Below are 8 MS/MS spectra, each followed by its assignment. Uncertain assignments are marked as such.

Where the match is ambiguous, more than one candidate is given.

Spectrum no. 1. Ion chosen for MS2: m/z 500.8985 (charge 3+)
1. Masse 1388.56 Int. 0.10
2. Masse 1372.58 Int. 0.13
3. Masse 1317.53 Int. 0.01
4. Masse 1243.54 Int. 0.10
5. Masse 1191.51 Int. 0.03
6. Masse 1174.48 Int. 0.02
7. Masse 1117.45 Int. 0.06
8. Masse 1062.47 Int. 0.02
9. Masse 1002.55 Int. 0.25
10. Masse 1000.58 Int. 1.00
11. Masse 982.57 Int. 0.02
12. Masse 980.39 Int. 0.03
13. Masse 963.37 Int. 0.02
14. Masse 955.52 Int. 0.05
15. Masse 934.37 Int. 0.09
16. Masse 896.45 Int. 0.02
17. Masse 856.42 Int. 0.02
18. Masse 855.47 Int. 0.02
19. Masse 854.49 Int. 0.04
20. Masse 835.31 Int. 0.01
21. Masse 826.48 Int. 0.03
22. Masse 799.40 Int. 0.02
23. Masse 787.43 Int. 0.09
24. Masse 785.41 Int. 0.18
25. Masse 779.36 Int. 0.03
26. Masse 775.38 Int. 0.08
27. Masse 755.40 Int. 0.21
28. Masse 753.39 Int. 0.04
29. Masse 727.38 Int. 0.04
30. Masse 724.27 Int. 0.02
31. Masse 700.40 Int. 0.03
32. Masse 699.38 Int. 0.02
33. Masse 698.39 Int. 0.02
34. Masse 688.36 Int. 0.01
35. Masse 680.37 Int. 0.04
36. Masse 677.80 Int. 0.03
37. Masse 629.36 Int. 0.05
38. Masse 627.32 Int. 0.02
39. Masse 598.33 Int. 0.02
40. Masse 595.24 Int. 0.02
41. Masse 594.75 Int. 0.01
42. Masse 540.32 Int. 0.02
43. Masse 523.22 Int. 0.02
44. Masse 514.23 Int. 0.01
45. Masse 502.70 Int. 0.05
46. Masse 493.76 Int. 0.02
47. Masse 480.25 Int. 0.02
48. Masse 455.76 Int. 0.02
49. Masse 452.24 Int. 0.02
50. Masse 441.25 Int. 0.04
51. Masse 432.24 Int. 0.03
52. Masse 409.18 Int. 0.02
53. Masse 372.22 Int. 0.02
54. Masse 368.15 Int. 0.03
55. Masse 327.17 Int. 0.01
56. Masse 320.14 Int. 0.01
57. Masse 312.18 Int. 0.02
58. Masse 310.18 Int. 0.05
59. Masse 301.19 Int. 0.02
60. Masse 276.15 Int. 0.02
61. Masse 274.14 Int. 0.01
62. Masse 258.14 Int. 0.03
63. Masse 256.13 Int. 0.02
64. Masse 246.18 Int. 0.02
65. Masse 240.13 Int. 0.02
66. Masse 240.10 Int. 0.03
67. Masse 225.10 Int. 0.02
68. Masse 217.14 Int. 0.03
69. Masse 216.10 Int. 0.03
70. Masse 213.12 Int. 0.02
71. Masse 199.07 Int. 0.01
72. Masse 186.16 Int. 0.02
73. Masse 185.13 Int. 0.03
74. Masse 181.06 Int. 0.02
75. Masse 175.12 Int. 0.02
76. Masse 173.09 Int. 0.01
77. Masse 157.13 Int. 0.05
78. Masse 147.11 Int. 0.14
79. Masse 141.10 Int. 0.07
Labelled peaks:
147.11 y1+ +K
310.18 y2+ +Y
514.23 y8++
1243.54 y10+ +SE
1372.58 y11+ +E
258.14 b2+ +KE
173.09 b3++ +S
1062.47 b9+
1191.51 b10+ +E
677.80 b11++ +Y
240.13 b2-H2O+
327.17 b3-H2O+
523.22 b9-NH3++
1174.48 b10-NH3+
Candidates:
1. KESETSREDEYK (99%)
Monoisotopic mass: 1499.6740 Da; Precursor mass error: -0.2 ppm; Bonds covered: 7 of 11; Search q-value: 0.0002; Protein: Protein phosphatase 1 regulatory subunit 12A (PPP1R12A, O14974); Observed mass: 1499.674 Da

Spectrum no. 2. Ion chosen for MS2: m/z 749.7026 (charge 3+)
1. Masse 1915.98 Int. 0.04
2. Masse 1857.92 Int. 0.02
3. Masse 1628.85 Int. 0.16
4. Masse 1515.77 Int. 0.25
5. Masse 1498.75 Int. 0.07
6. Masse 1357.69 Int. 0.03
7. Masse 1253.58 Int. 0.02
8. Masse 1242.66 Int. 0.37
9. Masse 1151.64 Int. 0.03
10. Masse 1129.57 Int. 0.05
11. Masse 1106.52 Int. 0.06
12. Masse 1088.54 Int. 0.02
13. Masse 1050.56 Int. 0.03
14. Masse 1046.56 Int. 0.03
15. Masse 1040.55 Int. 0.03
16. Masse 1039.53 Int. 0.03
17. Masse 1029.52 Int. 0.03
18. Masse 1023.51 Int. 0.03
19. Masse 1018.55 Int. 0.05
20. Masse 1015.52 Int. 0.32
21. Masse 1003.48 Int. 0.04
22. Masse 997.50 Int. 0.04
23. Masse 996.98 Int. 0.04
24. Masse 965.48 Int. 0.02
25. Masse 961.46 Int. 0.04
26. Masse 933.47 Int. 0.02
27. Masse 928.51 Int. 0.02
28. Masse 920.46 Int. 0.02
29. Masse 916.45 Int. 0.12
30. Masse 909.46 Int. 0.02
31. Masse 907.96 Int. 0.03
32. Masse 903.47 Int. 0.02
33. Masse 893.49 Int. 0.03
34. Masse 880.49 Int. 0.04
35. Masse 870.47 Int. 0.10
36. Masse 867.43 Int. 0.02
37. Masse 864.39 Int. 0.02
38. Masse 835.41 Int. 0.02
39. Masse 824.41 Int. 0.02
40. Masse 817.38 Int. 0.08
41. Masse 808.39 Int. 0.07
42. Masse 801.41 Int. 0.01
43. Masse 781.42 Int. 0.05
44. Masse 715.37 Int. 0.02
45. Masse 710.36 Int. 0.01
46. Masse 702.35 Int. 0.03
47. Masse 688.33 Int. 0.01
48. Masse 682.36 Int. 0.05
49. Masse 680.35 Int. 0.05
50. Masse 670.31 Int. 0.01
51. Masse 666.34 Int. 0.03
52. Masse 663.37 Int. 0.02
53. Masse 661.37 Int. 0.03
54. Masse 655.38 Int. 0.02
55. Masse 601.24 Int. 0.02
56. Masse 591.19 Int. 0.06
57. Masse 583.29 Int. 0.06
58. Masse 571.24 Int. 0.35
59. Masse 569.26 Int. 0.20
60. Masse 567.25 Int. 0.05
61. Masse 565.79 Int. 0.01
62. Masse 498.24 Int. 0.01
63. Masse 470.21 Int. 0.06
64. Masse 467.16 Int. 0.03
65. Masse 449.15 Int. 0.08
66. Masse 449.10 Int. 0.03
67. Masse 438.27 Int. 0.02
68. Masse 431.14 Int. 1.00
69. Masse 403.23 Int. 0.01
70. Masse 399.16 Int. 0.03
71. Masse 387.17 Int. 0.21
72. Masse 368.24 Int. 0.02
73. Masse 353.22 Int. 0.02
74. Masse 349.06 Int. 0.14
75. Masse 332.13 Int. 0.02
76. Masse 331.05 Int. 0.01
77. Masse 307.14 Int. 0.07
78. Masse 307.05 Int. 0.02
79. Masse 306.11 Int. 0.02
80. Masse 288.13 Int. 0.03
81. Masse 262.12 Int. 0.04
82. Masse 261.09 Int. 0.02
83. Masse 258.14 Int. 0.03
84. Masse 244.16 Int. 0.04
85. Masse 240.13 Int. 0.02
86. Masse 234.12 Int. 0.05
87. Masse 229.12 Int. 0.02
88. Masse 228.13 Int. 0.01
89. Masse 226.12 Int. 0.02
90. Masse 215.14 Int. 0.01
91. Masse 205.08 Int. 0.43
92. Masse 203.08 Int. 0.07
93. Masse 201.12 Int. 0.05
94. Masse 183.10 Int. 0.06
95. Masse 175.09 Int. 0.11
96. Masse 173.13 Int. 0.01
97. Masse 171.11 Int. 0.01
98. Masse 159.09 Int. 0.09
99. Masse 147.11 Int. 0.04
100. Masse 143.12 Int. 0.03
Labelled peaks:
147.11 y1+ +K
307.14 y2+ +C(cam)
470.21 y3+ +Y
583.29 y4+ +L
682.36 y5+ +V
781.42 y6+ +V
880.49 y7+ +V
1242.66 y10+ +PQH
1357.69 y11+ +D
1515.77 y13+ +SA
1628.85 y14+ +L
907.96 y15++ +W
1915.98 y16+ +T
1088.54 y18++ +ME
203.08 b2+ +AM
332.13 b3+ +E
1498.75 y13-NH3+
601.24 b5-H2O+
175.09 a2+
159.09 Imm-W
Candidates:
1. AMETWLSADPQHVVVLYC(cam)K (99%)
Monoisotopic mass: 2246.0864 Da; Precursor mass error: -0.2 ppm; Bonds covered: 15 of 18; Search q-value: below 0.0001; Protein: Tensin-2 (TNS2, Q63HR2); Observed mass: 2246.086 Da

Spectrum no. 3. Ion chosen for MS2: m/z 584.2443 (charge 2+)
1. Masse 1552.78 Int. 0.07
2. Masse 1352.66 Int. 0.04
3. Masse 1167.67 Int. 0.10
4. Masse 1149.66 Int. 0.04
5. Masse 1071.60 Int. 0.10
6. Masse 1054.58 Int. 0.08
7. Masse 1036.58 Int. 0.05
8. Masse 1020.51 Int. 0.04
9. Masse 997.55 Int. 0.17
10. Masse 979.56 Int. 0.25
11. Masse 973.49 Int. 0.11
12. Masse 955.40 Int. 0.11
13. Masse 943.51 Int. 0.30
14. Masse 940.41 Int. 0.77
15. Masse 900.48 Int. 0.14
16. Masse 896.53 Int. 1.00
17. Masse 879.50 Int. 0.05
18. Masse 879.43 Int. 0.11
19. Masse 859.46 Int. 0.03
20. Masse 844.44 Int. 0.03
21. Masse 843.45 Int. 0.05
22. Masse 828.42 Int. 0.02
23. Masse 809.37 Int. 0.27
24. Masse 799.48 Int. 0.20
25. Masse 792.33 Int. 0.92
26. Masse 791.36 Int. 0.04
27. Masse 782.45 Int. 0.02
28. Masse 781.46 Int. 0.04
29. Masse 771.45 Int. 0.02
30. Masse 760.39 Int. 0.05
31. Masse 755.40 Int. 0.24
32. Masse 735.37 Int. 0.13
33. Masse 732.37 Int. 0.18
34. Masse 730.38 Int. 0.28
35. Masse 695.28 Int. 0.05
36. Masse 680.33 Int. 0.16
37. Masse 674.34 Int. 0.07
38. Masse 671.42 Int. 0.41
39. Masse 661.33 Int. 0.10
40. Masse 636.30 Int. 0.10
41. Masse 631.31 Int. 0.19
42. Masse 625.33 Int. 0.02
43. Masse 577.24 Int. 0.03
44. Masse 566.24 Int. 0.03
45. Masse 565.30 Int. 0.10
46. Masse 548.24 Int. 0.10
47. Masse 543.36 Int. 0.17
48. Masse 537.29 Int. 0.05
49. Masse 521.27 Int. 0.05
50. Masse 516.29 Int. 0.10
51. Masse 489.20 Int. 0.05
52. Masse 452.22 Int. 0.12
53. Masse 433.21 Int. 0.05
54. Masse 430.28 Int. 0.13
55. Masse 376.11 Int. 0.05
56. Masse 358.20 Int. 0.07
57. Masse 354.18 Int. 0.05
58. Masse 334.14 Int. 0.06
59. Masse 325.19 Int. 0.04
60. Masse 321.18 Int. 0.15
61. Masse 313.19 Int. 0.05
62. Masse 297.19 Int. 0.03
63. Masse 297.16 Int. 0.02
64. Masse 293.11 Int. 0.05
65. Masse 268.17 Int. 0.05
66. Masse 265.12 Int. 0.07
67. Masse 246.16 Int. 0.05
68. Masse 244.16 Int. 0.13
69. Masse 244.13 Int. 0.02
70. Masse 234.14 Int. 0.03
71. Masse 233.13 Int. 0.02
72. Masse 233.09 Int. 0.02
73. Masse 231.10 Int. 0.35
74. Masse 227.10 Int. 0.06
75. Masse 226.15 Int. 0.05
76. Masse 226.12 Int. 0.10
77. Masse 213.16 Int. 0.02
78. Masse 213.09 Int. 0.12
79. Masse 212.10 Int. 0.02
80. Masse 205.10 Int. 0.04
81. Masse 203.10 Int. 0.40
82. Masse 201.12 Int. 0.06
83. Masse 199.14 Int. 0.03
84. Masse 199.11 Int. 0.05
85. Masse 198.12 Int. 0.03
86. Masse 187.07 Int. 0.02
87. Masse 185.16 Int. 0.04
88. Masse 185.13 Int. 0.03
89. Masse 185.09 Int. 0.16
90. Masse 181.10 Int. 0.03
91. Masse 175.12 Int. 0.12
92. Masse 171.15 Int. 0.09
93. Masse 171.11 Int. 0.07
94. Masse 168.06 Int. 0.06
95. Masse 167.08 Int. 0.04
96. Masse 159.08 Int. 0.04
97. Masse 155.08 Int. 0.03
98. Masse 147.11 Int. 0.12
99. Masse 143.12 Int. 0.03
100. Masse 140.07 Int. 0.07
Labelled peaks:
175.12 y1+ +R
566.24 y4+ +EMM
695.28 y5+ +E
792.33 y6+ +P
955.40 y7+ +Y
213.09 b2+ +DP
185.09 a2+
Candidates:
1. DPYPEEMMR (90%)
Monoisotopic mass: 1166.4736 Da; Precursor mass error: +0.4 ppm; Bonds covered: 5 of 8; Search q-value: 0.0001; Protein: Tight junction protein 1 (TJP1, Q07157); Observed mass: 1166.474 Da

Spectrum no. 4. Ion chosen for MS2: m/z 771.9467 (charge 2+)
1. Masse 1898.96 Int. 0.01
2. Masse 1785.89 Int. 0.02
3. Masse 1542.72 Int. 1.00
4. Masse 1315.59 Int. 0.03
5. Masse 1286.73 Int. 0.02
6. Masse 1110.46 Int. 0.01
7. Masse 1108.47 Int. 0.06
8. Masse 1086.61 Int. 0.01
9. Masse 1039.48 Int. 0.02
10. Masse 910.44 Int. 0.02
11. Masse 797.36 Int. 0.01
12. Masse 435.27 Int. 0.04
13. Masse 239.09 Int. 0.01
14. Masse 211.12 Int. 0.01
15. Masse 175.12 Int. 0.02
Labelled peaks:
1086.61 y11+
1286.73 y13+ +SL
Candidates:
1. KQSLGELIGTLNAAK (60%)
2. anything else (40%)
Observed mass: 1541.879 Da

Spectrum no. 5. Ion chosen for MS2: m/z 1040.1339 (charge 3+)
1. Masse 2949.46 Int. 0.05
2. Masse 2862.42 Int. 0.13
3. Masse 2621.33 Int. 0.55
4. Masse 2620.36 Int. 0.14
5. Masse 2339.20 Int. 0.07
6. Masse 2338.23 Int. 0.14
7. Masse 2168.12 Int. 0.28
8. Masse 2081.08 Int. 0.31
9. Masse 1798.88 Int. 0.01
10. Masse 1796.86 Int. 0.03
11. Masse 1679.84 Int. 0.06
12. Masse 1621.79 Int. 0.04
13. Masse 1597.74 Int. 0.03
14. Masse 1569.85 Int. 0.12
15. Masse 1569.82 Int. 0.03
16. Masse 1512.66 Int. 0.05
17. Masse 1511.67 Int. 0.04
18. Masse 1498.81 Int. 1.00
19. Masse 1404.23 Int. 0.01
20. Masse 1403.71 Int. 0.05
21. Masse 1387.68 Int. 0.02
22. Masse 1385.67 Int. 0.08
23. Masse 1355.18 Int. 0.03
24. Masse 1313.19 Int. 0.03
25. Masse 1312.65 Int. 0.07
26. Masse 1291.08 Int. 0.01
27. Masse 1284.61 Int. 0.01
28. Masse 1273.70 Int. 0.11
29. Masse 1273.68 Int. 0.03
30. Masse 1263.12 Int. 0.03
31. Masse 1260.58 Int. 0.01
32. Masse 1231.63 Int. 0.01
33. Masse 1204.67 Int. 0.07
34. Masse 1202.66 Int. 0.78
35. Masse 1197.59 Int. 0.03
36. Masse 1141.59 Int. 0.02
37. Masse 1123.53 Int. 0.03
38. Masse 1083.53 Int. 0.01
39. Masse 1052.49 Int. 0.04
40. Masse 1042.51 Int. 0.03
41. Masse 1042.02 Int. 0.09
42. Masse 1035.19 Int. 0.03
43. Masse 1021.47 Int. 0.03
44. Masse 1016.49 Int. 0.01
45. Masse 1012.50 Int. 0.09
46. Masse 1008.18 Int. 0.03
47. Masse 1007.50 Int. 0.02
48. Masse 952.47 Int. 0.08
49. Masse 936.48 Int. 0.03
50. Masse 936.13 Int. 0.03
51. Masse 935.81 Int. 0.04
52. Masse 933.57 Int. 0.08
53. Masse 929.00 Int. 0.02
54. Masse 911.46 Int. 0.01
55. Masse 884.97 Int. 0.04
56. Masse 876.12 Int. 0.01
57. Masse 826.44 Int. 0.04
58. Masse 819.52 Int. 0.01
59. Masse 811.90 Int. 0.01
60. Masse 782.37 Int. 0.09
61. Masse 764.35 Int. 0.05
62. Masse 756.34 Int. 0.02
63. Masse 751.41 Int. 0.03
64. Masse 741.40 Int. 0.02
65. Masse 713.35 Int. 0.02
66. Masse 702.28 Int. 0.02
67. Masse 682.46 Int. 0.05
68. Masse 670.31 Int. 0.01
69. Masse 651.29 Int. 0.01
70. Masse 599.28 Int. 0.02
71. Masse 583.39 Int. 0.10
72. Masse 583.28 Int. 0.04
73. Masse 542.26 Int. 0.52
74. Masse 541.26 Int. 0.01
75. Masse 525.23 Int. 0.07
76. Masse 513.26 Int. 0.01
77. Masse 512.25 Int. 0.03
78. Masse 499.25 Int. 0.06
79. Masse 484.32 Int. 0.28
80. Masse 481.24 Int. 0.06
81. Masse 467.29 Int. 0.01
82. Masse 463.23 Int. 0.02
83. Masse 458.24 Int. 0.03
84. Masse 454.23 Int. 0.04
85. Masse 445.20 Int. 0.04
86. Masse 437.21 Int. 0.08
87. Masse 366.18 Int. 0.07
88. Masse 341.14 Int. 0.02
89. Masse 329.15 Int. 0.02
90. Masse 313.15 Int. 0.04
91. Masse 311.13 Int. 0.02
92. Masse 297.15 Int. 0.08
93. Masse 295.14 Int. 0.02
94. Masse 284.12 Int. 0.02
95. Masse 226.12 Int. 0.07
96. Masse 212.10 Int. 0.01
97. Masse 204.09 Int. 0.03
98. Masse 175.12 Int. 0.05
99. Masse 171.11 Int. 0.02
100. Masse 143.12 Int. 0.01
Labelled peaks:
445.20 y5+
542.26 y6+ +P
702.28 y7+ +C(cam)
713.35 b7+
826.44 b8+ +L
1012.50 b10+ +GE
1083.53 b11+ +A
1197.59 b13+ +GG
1284.61 b14+ +S
1385.67 b15+ +T
1796.86 b19+
525.23 y6-NH3+
1123.53 b12-NH3+
Candidates:
1. ALRDGAELGEAGGSTPNTVTMEMQC(cam)PPGNAS (90%)
Monoisotopic mass: 3117.3801 Da; Precursor mass error: -0.1 ppm; Bonds covered: 11 of 30; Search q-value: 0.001; Protein: Mas-related G-protein coupled receptor member F (MRGPRF, Q96AM1); Observed mass: 3117.380 Da

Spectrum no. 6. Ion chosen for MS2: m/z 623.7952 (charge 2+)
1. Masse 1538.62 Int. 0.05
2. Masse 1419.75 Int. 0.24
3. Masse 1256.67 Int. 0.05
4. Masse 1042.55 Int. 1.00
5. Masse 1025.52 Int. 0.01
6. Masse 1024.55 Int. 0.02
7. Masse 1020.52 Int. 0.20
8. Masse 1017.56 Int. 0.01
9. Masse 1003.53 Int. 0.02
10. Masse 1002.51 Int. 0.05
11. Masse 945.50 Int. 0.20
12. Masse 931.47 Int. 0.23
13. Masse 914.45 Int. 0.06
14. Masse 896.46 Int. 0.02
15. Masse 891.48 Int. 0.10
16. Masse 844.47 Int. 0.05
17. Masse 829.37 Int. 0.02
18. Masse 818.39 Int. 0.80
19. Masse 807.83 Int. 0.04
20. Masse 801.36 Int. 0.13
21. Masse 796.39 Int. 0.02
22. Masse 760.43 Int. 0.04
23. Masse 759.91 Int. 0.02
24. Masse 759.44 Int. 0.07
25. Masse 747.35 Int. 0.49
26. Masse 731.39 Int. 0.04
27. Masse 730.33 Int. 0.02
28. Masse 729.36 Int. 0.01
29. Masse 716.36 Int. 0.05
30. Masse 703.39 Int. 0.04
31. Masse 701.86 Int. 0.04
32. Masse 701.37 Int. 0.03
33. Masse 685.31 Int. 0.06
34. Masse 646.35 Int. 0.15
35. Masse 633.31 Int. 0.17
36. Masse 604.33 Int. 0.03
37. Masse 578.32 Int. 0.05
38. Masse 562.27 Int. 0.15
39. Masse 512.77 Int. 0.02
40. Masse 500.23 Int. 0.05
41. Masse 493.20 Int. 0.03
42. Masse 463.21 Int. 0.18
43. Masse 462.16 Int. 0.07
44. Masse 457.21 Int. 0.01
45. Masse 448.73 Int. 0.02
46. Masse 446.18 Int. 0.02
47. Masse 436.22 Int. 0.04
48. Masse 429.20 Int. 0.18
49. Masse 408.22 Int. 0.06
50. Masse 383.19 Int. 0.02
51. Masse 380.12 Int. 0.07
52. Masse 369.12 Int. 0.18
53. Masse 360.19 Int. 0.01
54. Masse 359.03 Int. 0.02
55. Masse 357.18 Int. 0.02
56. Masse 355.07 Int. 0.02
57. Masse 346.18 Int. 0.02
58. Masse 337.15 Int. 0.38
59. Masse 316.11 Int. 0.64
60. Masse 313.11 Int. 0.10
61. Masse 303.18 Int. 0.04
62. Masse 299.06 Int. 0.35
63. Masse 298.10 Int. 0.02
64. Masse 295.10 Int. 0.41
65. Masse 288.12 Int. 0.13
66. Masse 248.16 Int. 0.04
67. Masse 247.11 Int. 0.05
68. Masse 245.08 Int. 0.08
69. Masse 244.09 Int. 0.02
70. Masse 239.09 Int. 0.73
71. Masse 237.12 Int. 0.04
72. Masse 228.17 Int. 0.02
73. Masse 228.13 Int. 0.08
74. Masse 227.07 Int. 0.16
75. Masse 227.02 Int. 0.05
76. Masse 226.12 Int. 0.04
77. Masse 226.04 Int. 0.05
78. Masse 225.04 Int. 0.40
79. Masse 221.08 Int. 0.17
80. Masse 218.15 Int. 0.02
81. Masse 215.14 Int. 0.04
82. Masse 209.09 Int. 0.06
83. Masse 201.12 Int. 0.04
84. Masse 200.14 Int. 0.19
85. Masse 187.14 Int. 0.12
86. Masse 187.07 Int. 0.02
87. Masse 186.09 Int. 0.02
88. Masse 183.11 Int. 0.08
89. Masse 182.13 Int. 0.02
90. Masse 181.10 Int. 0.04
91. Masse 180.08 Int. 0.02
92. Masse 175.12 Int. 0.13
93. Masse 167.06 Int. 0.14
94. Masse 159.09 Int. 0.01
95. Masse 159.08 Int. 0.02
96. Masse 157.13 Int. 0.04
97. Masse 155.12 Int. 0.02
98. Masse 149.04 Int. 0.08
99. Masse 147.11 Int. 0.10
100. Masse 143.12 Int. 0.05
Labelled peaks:
175.12 y1+ +R
303.18 y2+ +Q
463.21 y3+ +C(cam)
562.27 y4+ +V
633.31 y5+ +A
747.35 y6+ +N
818.39 y7+ +A
931.47 y8+ +L
1002.51 y9+ +A
245.08 b2+ +(ac)-SD
316.11 b3+ +A
429.20 b4+ +L
500.23 b5+ +A
685.31 b7+ +NA
446.18 y3-NH3+
730.33 y6-NH3+
801.36 y7-NH3+
914.45 y8-NH3+
227.07 b2-H2O+
298.10 b3-H2O+
288.12 a3+
Candidates:
1. (ac)-SDALANAVC(cam)QR (99%)
Monoisotopic mass: 1245.5772 Da; Precursor mass error: -1.1 ppm; Bonds covered: 9 of 10; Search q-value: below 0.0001; Protein: LIM and senescent cell antigen-like-containing domain protein 2 (LIMS2, Q7Z4I7); Observed mass: 1245.576 Da

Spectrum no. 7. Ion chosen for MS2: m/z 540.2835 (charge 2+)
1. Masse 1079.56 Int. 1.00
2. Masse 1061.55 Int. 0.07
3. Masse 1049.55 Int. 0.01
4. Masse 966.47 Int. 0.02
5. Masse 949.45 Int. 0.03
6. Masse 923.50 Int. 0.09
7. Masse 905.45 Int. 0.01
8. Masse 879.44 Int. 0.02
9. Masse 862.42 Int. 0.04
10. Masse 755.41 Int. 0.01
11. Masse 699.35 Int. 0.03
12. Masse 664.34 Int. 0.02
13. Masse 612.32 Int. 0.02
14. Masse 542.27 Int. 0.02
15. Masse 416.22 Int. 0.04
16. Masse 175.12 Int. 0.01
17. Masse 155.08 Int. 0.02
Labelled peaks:
175.12 y1+ +R
416.22 y4+ +PGS
879.44 y8+
966.47 y9+ +S
664.34 b6+
905.45 b9+ +PGS
612.32 y6-NH3+
699.35 y7-NH3+
862.42 y8-NH3+
949.45 y9-NH3+
1079.56 precursor+
Candidates:
1. LSYSGRPGSR (90%)
Monoisotopic mass: 1078.5520 Da; Precursor mass error: +0.5 ppm; Bonds covered: 4 of 9; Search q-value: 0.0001; Protein: PDZ and LIM domain protein 2 (PDLIM2, Q96JY6); Observed mass: 1078.552 Da

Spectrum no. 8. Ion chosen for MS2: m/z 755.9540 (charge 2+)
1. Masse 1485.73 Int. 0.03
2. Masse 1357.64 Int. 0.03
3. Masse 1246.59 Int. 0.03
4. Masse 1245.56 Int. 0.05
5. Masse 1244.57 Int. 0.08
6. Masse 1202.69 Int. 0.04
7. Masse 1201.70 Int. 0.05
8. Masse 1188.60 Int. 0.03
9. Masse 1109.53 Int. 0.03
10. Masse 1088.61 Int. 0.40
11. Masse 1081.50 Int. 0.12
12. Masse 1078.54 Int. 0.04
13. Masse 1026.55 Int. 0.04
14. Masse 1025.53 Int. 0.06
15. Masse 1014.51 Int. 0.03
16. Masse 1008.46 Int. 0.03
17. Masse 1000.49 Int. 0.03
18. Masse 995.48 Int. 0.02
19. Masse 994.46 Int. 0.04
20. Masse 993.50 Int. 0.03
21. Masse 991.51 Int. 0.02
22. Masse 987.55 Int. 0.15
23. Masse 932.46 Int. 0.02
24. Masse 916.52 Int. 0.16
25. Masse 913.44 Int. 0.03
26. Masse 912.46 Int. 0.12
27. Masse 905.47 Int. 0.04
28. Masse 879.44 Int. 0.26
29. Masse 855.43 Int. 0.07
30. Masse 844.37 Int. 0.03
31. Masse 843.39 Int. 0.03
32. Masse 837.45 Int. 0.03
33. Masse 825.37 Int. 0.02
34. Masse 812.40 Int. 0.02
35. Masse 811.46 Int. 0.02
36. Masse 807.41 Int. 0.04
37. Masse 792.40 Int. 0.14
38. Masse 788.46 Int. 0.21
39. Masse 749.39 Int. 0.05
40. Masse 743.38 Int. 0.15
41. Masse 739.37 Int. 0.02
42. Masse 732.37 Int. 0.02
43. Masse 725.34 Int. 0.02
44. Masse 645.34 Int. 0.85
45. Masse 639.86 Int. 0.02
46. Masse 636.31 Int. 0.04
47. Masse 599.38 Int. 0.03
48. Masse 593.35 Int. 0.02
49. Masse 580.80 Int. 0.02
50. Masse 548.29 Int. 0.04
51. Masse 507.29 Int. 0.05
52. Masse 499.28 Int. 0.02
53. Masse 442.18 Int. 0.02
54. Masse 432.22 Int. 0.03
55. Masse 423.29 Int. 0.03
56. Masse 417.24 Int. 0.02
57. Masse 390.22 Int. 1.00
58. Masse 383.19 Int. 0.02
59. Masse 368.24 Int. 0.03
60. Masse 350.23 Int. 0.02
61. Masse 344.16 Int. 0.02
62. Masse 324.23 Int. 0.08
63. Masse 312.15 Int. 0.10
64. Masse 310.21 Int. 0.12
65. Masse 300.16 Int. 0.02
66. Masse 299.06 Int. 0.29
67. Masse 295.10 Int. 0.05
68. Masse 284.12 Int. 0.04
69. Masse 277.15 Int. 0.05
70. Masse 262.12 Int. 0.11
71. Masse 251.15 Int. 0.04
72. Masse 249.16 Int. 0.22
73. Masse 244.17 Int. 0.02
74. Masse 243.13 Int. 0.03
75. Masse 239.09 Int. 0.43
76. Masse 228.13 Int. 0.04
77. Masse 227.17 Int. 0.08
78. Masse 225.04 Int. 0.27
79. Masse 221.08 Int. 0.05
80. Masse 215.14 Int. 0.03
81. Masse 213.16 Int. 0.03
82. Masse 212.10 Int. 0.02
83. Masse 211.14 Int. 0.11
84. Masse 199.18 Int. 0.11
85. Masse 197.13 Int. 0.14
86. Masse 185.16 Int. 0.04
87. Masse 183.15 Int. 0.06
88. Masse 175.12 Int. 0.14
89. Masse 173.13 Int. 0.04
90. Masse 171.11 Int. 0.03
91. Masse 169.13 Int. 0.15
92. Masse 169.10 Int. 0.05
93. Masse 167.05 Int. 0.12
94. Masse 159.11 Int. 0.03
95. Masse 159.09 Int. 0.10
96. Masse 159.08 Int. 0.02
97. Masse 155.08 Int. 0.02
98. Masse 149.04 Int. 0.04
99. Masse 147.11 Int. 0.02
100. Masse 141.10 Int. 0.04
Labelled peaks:
147.11 y1+ +K
507.29 y5+
788.46 y8+ +PAL
916.52 y10+ +GA
987.55 y11+ +A
1088.61 y12+ +T
1201.70 y13+ +L
197.13 b2+ +VP
310.21 b3+ +L
423.29 b4+ +L
169.13 a2+
Candidates:
1. VPLLTAGAPALGFGVK (99%)
Monoisotopic mass: 1509.8919 Da; Precursor mass error: +1.0 ppm; Bonds covered: 8 of 15; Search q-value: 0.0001; Protein: Atrial natriuretic peptide receptor 1 (NPR1, P16066); Observed mass: 1509.893 Da

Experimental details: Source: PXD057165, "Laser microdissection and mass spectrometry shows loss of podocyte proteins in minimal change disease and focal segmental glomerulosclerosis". The biological source of the sample is Homo sapiens. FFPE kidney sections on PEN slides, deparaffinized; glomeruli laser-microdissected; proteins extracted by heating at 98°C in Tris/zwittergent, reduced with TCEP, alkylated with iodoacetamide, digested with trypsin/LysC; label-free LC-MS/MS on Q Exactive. The digesting enzyme was trypsin. The data come from Q Exactive.